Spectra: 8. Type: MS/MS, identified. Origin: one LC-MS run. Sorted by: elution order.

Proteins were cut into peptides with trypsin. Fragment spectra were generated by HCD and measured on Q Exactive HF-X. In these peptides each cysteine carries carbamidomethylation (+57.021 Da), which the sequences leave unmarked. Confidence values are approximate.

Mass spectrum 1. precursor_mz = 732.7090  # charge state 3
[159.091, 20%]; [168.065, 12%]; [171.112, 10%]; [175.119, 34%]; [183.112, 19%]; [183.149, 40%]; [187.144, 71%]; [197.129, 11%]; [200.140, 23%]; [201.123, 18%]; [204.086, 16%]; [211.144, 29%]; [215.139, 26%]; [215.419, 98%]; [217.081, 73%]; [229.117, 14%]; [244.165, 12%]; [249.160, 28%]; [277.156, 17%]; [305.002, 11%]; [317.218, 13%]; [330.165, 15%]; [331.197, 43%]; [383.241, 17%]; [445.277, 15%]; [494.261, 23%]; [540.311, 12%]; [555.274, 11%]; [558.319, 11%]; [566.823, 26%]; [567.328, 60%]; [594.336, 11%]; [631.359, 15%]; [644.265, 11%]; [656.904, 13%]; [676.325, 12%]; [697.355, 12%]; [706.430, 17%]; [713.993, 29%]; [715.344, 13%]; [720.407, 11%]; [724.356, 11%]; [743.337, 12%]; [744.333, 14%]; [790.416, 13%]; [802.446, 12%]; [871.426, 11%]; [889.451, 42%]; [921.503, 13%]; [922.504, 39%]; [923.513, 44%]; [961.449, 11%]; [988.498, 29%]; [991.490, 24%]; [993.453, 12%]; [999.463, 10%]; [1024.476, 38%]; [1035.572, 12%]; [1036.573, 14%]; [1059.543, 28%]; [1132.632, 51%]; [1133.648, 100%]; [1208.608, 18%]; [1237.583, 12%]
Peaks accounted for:
383.241  y3 +HVK
631.359  y5 +TF
889.451  y7 +EE
988.498  y8 +V
1059.543  y9 +A
991.490  y17²⁺
215.139  b2 +TI
1024.476  b9
1208.608  b11 +IA
871.426  y7-H2O
197.129  b2-H2O
187.144  a2
159.091  immonium W
First choice: TIEVSHWGNIAVEETFHVK [fairly high]
Observed mass: 2195.105 Da

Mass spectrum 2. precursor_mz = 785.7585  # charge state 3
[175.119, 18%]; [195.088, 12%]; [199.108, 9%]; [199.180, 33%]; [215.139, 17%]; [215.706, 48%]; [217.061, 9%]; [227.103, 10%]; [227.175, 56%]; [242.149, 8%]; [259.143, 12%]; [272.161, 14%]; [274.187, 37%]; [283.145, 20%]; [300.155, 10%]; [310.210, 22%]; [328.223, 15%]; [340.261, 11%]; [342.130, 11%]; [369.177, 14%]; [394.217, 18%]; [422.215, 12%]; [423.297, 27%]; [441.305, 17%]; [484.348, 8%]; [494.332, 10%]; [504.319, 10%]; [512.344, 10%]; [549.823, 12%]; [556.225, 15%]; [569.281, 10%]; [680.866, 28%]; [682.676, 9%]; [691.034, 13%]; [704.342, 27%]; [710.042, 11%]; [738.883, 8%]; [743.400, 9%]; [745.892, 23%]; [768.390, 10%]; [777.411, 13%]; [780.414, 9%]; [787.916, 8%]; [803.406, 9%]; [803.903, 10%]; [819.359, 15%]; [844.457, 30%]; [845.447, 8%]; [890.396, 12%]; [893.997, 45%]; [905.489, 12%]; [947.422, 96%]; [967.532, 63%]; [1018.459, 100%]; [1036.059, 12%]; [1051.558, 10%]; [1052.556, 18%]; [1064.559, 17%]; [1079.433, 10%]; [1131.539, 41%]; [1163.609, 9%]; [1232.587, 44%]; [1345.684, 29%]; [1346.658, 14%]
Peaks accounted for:
175.119  y1 +R
549.823  y9²⁺
680.866  y11²⁺ +FD
787.916  y13²⁺ +VD
844.457  y14²⁺ +L
893.997  y15²⁺ +V
967.532  y16²⁺ +F
1036.059  y17²⁺ +H
1064.559  y18²⁺ +G
422.215  b5
569.281  b6 +F
394.217  a5
First choice: AGVGHFVLVDFDRIELNNIAR [fairly high]
Observed mass: 2354.254 Da

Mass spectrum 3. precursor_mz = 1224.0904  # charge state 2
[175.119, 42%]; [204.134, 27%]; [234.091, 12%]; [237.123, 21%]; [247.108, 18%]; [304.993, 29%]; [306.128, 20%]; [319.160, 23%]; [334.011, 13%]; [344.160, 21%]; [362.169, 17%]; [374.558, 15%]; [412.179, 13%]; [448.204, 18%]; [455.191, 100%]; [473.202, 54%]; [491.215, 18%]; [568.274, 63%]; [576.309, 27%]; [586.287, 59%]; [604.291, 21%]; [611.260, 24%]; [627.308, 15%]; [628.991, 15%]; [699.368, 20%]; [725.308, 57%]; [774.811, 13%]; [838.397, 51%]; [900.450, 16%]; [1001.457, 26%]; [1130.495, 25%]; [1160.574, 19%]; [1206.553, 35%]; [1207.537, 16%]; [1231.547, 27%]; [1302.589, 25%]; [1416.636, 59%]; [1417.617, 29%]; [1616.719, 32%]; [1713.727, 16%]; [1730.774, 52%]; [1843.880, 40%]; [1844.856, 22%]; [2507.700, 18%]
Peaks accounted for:
204.134  y2 +GK
319.160  y3 +D
448.204  y4 +E
611.260  y5 +Y
725.308  y6 +N
838.397  y7 +L
1001.457  y8 +Y
1130.495  y9 +E
1231.547  y10 +T
1302.589  y11 +A
1416.636  y12 +N
1616.719  y14 +SI
1730.774  y15 +N
1843.880  y16 +L
491.215  b4
604.291  b5 +L
1713.727  y15-NH3
473.202  b4-H2O
586.287  b5-H2O
699.368  b6-H2O
900.450  b8-H2O
362.169  a3
First choice: EPYTLLNSINATEYLNYEDGK [high]
Observed mass: 2446.166 Da

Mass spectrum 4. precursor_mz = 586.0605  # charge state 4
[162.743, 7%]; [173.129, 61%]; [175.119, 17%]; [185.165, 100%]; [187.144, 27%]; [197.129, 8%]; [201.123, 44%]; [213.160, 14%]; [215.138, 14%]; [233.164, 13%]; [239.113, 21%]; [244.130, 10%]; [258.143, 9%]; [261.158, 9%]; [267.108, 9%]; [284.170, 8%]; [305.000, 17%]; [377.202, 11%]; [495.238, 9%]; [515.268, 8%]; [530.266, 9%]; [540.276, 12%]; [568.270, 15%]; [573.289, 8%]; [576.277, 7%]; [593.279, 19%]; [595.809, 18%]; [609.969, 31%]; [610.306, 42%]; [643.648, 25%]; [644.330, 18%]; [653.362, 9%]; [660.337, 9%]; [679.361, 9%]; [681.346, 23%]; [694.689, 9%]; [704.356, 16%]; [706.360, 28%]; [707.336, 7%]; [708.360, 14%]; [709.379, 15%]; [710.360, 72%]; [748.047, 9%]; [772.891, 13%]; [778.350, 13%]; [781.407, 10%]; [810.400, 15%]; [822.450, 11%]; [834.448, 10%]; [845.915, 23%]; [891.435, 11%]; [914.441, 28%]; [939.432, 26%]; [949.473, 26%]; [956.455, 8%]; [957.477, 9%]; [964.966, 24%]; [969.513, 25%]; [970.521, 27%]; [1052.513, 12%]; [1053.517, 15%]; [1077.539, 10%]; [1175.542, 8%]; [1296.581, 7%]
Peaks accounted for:
377.202  y3 +TEK
593.279  y5 +SE
706.360  y6 +L
834.448  y7 +K
949.473  y8 +D
1077.539  y9 +Q
595.809  y10²⁺ +L
660.337  y11²⁺ +E
781.407  y13²⁺ +LE
845.915  y14²⁺ +E
914.441  y15²⁺ +H
609.969  y15³⁺
964.966  y16²⁺ +T
643.648  y16³⁺
681.346  y17³⁺ +L
710.360  y18³⁺ +S
748.047  y19³⁺ +I
213.160  b2 +VI
258.143  y2-H2O
530.266  y9-H2O²⁺
772.891  y13-NH3²⁺
956.455  y16-NH3²⁺
185.165  a2
173.129  int IS-CO
187.144  int LT-CO
197.129  int LT-H2O
201.123  int IS
215.138  int LT
239.113  int TH
244.130  int DK
267.108  int HE
610.306  y15³⁺+i
First choice: VISLTHELEELQDKLSETEK [high]
Observed mass: 2340.213 Da

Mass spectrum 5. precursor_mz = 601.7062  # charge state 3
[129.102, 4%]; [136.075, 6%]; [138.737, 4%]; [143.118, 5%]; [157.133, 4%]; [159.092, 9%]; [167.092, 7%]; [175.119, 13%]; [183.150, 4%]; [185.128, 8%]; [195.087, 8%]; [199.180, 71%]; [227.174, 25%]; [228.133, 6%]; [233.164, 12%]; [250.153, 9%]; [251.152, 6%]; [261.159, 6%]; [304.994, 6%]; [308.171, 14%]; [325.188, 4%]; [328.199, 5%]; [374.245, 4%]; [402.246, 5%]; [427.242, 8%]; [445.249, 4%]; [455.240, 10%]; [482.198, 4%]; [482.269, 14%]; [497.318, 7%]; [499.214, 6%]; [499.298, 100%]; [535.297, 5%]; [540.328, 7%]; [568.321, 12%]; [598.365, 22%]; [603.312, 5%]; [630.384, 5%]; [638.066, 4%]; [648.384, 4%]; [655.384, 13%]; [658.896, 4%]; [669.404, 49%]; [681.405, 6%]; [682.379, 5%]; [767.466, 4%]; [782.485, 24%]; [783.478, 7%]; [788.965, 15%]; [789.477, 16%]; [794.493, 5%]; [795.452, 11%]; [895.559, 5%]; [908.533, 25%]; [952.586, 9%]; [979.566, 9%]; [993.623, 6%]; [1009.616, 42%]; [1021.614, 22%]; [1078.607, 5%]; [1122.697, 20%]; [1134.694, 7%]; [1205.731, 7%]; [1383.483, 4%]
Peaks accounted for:
175.119  y1 +R
402.246  y3 +NL
499.298  y4 +P
250.153  y4²⁺
598.365  y5 +V
669.404  y6 +A
782.485  y7 +L
895.559  y8 +I
952.586  y9 +G
1009.616  y10 +G
1122.697  y11 +L
630.384  y12²⁺ +H
658.896  y13²⁺ +G
788.965  y15²⁺ +FI
227.174  b2 +LI
374.245  b3 +F
681.405  b6 +IGH
794.493  b7 +L
908.533  b9 +GG
1021.614  b10 +I
1134.694  b11 +L
1205.731  b12 +A
482.269  y4-NH3
199.180  a2
993.623  a10
157.133  int LA-CO
167.092  int GH-CO
185.128  int LA
195.087  int GH
228.133  int NL
233.164  int IF-CO
251.152  int HL
261.159  int IF
308.171  int IGH
325.188  int PNL
455.240  int FIGH
First choice: LIFIGHLGGILAVPNLR [high]
Observed mass: 1802.097 Da

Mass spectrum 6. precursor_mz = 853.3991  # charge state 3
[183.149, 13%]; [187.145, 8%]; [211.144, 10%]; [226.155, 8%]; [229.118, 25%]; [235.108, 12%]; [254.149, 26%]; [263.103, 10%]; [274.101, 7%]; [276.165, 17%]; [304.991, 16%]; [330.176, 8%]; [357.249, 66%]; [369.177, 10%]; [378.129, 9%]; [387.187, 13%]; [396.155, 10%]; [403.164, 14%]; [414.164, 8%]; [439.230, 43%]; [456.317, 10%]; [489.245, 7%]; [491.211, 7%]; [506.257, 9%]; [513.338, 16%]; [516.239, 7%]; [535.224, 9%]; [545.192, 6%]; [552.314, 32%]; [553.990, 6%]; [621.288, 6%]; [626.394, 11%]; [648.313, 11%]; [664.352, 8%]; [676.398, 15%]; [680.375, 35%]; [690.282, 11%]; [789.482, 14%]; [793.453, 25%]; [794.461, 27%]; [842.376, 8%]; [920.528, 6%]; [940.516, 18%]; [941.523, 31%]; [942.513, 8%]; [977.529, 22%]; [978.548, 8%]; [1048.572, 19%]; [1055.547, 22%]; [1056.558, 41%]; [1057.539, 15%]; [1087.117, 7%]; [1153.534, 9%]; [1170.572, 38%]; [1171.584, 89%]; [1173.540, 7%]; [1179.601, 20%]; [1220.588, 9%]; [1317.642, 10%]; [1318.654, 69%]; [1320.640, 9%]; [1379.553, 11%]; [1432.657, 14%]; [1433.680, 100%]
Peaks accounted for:
357.249  y3 +PIK
456.317  y4 +V
513.338  y5 +G
676.398  y6 +Y
789.482  y7 +L
920.528  y8 +M
1048.572  y10 +AG
414.164  b3 +YSY
1379.553  b13
396.155  b3-H2O
First choice: YSYMGGFDGTSNVMAGMLYGVPIK [fairly high]
Observed mass: 2557.175 Da

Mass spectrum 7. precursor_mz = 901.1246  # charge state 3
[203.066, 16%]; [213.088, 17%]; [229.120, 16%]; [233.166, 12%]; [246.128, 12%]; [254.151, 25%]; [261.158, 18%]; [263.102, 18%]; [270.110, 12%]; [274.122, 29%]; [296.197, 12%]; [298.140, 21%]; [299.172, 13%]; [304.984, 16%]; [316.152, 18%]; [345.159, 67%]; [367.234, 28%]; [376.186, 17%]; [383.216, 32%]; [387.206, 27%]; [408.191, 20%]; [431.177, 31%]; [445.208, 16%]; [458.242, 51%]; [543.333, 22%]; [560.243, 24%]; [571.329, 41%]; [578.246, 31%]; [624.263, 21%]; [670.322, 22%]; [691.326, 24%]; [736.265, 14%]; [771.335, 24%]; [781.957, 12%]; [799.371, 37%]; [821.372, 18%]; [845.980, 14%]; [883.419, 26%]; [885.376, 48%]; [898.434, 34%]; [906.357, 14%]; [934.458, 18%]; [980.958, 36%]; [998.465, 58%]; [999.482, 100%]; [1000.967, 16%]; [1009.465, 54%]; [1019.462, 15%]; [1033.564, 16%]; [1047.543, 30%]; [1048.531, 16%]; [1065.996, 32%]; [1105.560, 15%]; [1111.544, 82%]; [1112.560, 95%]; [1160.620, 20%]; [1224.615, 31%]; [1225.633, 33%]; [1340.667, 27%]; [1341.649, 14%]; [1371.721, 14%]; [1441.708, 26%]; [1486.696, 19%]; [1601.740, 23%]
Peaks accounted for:
383.216  y3 +HAR
670.322  y6 +TAD
799.371  y7 +E
898.434  y8 +V
999.482  y9 +T
1112.560  y10 +I
1225.633  y11 +I
1340.667  y12 +D
1441.708  y13 +T
1601.740  y14 +C
980.958  y17²⁺ +PDF
1009.465  y18²⁺ +G
1065.996  y19²⁺ +L
345.159  b3 +ALC
458.242  b4 +L
571.329  b5 +L
1000.967  y18-NH3²⁺
543.333  a5
213.088  int PD
229.120  int DI
246.128  int LC-CO
263.102  int DF
270.110  int GPD
274.122  int LC
387.206  int LCL
First choice: ALCLLLGPDFCTDIITVETADHAR [fairly high]
Observed mass: 2700.352 Da
Probable second peptide in the scan: DSIDFILLNFSEM(+15.99)NK, 2+, precursor 901.44. Ions: b2 203.066, b3 316.152, y3 408.191, b4 431.177, b5 578.246, y5 624.263, b6 691.326, y6 771.335, y7 885.376, y9 1111.544

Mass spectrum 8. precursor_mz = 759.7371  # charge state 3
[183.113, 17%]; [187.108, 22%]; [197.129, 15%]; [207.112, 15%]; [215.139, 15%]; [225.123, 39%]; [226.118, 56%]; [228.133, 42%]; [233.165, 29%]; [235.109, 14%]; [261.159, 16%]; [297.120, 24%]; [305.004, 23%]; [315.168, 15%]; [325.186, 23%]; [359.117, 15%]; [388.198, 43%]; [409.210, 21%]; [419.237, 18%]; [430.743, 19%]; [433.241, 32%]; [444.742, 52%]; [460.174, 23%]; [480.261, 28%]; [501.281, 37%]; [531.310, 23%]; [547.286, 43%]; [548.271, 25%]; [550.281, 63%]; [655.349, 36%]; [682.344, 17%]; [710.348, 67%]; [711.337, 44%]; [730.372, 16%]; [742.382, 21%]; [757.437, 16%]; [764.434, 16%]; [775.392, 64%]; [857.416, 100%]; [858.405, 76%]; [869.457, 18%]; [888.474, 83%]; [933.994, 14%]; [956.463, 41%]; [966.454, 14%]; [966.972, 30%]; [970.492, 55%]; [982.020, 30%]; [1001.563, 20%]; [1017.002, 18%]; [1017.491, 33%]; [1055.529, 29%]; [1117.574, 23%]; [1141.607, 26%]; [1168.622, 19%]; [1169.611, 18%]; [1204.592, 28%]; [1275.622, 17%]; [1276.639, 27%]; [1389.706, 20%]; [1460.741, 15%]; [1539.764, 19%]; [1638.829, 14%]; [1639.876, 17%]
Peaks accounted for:
531.310  y4
956.463  y7 +YFD
1055.529  y8 +V
1168.622  y9 +L
1539.764  y12 +EEI
1638.829  y13 +V
869.457  y14²⁺ +V
982.020  y16²⁺ +PQ
228.133  b3 +GAV
315.168  b4 +S
775.392  y6-H2O
388.198  y6-H2O²⁺
First choice: GAVSPQVVEEILVYFDKPMR [fairly high]
Observed mass: 2276.189 Da